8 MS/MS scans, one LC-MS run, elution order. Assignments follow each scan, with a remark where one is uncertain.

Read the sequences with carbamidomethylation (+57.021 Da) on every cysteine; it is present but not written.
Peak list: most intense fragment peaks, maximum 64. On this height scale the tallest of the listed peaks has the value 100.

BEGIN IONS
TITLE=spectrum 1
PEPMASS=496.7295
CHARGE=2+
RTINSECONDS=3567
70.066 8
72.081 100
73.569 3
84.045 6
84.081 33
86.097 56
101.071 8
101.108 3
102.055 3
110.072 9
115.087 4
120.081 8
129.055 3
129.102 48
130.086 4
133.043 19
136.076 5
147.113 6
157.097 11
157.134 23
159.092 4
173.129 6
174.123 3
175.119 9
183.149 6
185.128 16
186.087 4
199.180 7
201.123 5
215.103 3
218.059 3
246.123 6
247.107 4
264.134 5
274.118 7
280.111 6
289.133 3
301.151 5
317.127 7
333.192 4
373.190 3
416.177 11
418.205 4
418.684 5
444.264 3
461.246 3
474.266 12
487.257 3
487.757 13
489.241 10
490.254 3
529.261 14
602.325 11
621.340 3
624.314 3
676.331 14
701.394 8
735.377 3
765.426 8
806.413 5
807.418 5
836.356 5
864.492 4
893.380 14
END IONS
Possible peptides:
#1 VGCFLDN(-nh3)GK (medium)
Ions assigned: 147.113 (y1), 301.151 (y3), 416.177 (y4), 529.261 (y5), 676.331 (y6), 836.356 (y7), 418.684 (y7++), 893.380 (y8), 157.097 (b2), 317.127 (b3), 130.086 (y1-NH3), 129.102 (a2), 289.133 (a3), 218.059 (GC internal), 72.081 (V immonium), 84.081 (K-NH3 immonium), 86.097 (L/I immonium), 101.108 (K immonium), 120.081 (F immonium), 133.043 (C(cam) immonium)

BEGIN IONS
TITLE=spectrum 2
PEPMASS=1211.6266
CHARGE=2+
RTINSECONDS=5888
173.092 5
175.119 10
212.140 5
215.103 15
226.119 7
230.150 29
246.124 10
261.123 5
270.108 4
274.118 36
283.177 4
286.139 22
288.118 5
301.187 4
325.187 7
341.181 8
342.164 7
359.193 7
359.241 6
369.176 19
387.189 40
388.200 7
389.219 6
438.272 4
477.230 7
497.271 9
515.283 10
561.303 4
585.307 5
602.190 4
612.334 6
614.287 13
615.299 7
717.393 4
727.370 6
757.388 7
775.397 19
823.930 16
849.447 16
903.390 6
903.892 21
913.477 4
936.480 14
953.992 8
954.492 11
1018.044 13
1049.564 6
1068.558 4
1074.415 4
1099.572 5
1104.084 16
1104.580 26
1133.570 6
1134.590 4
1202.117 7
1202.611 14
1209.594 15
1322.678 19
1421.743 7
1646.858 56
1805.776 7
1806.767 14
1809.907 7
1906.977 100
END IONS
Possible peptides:
#1 VDATKPYPQVICLSPTYELAR selected as M+1 (high)
Ions assigned: 175.119 (y1), 359.241 (y3), 849.447 (y7), 936.480 (y8), 1049.564 (y9), 1209.594 (y10), 1322.678 (y11), 1421.743 (y12), 1646.858 (y14), 823.930 (y14++), 1809.907 (y15), 1906.977 (y16), 953.992 (y16++), 1018.044 (y17++), 1068.558 (y18++), 1104.084 (y19++), 215.103 (b2), 286.139 (b3), 387.189 (b4), 515.283 (b5), 612.334 (b6), 775.397 (b7), 1099.572 (b10), 369.176 (b4-H2O), 497.271 (b5-H2O), 757.388 (b7-H2O), 359.193 (a4), 1202.117 (parent-H2O++), 1202.611 (parent-NH3++), 173.092 (AT internal), 212.140 (TK-H2O internal), 226.119 (PQ internal), 230.150 (TK internal), 261.123 (PY internal), 270.108 (DAT-H2O internal), 283.177 (ATK-H2O internal), 288.118 (DAT internal), 301.187 (ATK internal), 325.187 (PQV internal), 389.219 (KPY internal), 438.272 (PQVI internal), 585.307 (PYPQV internal), 954.492 (y16++ 13C), 1104.580 (y19++ 13C)

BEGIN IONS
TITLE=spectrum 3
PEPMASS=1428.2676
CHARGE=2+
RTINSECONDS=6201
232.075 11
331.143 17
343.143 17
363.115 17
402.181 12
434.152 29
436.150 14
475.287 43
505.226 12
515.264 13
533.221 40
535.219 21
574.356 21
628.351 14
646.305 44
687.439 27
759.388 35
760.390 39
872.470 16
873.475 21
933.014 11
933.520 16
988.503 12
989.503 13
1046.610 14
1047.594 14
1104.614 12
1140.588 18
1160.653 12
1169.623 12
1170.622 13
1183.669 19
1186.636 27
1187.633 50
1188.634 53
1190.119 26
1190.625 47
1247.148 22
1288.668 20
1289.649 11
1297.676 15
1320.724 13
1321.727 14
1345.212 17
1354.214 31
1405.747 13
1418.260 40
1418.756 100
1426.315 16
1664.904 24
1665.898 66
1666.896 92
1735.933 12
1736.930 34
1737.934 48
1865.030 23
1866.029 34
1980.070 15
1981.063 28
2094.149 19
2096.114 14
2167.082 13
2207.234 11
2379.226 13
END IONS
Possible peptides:
#1 MACAVLLLDKAPTFHHM(ox)QVLVNTVK selected as M+3 (fairly high)
Ions assigned: 1047.594 (y9), 1321.727 (y11), 1666.896 (y14), 1737.934 (y15), 1866.029 (y16), 933.520 (y16++), 1981.063 (y17), 2094.149 (y18), 2207.234 (y19), 1160.653 (y20++), 363.115 (b3), 434.152 (b4), 533.221 (b5), 646.305 (b6), 759.388 (b7), 872.470 (b8), 1186.636 (b11), 1169.623 (b11-NH3), 1187.633 (b21-H2O++), 1345.212 (b24-NH3++), 1418.260 (parent-NH3++), 402.181 (ACAV internal), 760.390 (b7 13C), 873.475 (b8 13C), 1170.622 (b11-NH3 13C), 1418.756 (parent-NH3++ 13C)

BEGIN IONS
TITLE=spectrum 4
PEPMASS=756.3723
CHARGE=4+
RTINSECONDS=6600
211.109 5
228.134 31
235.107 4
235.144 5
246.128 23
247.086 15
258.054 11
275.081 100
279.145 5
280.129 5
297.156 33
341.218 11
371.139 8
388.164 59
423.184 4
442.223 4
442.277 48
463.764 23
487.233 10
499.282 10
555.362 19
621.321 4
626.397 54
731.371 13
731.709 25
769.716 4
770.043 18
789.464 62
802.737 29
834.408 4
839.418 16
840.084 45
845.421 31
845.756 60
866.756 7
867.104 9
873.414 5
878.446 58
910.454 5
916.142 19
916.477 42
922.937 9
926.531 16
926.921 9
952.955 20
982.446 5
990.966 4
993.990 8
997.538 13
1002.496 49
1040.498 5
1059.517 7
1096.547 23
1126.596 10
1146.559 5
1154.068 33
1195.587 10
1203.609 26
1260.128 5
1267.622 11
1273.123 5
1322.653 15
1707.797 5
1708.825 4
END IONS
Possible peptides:
#1 NCIVQVDSTPFRQWYEAHYAIPIGR selected as M+2 (low)
#2 NCIVQ(deam)VDSTPFRQWYEAHYAIPIGR selected as M+1 (low)
Deamidation and a 13C precursor both add about 1 Da.
Ions assigned, assuming the first: 442.277 (y4), 555.362 (y5), 626.397 (y6), 789.464 (y7), 463.764 (y8++), 499.282 (y9++), 1126.596 (y10), 1096.547 (y18++), 731.371 (y18+++), 1154.068 (y19++), 769.716 (y19+++), 1203.609 (y20++), 802.737 (y20+++), 1267.622 (y21++), 845.421 (y21+++), 878.446 (y22+++), 916.142 (y23+++), 275.081 (b2), 388.164 (b3), 487.233 (b4), 258.054 (b2-NH3), 371.139 (b3-NH3), 247.086 (a2), 228.134 (VQ internal), 235.107 (YA internal), 341.218 (IVQ internal), 731.709 (y18+++ 13C), 845.756 (y21+++ 13C), 916.477 (y23+++ 13C)

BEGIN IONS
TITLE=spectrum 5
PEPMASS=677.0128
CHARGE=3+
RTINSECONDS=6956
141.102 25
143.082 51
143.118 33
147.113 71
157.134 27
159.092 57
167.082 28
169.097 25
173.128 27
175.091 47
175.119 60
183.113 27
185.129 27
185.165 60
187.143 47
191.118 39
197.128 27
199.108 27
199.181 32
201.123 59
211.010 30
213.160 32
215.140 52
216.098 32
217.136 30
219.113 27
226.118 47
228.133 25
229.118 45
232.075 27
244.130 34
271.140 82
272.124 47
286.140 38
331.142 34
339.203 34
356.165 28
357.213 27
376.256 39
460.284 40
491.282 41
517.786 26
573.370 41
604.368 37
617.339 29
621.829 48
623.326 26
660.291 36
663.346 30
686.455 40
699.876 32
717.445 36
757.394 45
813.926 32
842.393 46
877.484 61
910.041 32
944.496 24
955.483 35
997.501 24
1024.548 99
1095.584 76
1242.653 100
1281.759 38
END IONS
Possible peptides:
#1 AAQMLDGVFAFCIIDTKK selected as M+1 (fairly high)
Ions assigned: 147.113 (y1), 376.256 (y3), 491.282 (y4), 604.368 (y5), 717.445 (y6), 877.484 (y7), 1024.548 (y8), 1095.584 (y9), 1242.653 (y10), 621.829 (y10++), 699.876 (y12++), 757.394 (y13++), 813.926 (y14++), 143.082 (b2), 271.140 (b3), 272.124 (DGV internal), 286.140 (LDG internal), 331.142 (AQM internal)

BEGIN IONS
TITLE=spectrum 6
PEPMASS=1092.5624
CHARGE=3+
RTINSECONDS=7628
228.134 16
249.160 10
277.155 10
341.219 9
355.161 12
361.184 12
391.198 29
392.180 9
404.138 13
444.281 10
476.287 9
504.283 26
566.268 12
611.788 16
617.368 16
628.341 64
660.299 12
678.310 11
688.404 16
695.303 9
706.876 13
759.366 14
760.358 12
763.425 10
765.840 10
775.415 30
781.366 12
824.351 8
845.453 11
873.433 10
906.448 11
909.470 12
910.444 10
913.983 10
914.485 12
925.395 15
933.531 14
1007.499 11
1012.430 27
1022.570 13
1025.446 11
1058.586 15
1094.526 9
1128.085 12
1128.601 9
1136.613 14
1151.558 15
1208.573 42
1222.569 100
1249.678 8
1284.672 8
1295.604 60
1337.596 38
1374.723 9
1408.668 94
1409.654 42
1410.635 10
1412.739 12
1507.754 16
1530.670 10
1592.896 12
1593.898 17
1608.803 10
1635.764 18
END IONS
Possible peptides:
#1 IYNILKPDTPEQIINLADPLSTEENYNR selected as M+2 (high)
Ions assigned: 566.268 (y4), 695.303 (y5), 824.351 (y6), 925.395 (y7), 1012.430 (y8), 1222.569 (y10), 611.788 (y10++), 1337.596 (y11), 1635.764 (y14), 277.155 (b2), 391.198 (b3), 504.283 (b4), 617.368 (b5), 1058.586 (b9), 1284.672 (b11), 1412.739 (b12), 706.876 (b12++), 763.425 (b13++), 933.531 (b16++), 660.299 (y11-H2O++), 249.160 (a2), 476.287 (a4), 341.219 (NIL internal), 355.161 (PEQ internal)

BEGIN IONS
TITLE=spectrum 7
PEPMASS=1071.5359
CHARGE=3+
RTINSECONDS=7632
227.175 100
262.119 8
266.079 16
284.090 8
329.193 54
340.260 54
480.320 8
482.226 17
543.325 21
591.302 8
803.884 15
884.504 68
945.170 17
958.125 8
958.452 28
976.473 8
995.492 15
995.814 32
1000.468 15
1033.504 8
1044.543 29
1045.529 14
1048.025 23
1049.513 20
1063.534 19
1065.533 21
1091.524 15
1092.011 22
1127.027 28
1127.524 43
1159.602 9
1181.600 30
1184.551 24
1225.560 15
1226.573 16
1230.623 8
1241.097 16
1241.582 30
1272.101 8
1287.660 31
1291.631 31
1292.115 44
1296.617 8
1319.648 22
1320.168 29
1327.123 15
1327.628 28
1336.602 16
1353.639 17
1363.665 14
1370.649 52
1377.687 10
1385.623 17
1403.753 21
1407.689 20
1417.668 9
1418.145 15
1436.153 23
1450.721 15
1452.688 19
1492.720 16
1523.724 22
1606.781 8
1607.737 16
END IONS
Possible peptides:
#1 IIIMSATLDAGKFQDYFDHCPLMTIPGR selected as M+2 (high)
Ions assigned: 329.193 (y3), 543.325 (y5), 884.504 (y8), 1044.543 (y9), 1181.600 (y10), 591.302 (y10++), 1296.617 (y11), 1606.781 (y13), 803.884 (y13++), 1091.524 (y18++), 1127.027 (y19++), 1184.551 (y20++), 1241.097 (y21++), 1291.631 (y22++), 1327.123 (y23++), 1370.649 (y24++), 1436.153 (y25++), 1492.720 (y26++), 227.175 (b2), 340.260 (b3), 1127.524 (y19++ 13C), 1327.628 (y23++ 13C)

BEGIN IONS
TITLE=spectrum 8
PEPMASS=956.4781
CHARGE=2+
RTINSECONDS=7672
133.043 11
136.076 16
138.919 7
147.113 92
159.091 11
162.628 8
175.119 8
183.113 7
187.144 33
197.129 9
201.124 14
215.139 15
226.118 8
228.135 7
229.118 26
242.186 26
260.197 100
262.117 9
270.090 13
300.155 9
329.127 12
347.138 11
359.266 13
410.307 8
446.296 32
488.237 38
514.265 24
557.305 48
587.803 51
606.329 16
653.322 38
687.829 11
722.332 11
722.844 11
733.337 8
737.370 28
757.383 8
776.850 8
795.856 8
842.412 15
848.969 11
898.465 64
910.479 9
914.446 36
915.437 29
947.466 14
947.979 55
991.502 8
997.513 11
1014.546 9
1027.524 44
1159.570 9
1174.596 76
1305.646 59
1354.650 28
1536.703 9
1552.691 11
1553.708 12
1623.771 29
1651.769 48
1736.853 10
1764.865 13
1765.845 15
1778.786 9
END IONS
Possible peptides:
#1 DLATRPMELFMCSVLK selected as M+1 (high)
Ions assigned: 147.113 (y1), 260.197 (y2), 359.266 (y3), 446.296 (y4), 606.329 (y5), 737.370 (y6), 997.513 (y8), 1354.650 (y11), 898.465 (y15++), 229.118 (b2), 300.155 (b3), 557.305 (b5), 914.446 (b8), 1027.524 (b9), 514.265 (b9++), 1174.596 (b10), 587.803 (b10++), 1305.646 (b11), 653.322 (b11++), 733.337 (b12++), 1552.691 (b13), 776.850 (b13++), 1651.769 (b14), 1764.865 (b15), 242.186 (y2-H2O), 201.124 (a2), 1623.771 (a14), 1736.853 (a15), 947.466 (parent-NH3++), 329.127 (CSV-H2O internal), 347.138 (CSV internal), 133.043 (C(cam) immonium)

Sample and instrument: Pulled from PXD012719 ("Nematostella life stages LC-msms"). Species: Nematostella vectensis. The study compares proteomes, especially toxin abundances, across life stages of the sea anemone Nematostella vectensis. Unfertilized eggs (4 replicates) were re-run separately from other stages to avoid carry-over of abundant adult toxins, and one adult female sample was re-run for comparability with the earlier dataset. The proteins had been digested by trypsin. Instrument: Q Exactive, HCD.